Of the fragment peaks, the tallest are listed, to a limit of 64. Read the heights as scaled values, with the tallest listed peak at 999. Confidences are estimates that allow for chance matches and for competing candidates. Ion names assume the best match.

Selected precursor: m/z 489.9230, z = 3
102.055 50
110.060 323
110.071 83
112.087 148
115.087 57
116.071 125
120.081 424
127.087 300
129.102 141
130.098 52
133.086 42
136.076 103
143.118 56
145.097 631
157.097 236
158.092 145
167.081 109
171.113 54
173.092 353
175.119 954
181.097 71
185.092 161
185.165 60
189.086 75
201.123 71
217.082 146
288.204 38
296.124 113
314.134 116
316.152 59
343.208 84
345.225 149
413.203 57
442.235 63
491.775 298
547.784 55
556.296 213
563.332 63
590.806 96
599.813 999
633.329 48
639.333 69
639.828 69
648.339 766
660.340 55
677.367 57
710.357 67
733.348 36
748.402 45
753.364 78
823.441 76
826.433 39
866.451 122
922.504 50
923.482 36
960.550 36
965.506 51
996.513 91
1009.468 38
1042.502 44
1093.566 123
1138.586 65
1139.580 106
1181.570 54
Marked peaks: -
Plausible peptides: unknown

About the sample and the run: The enzyme used for digestion was trypsin. Peptide fragmentation: HCD.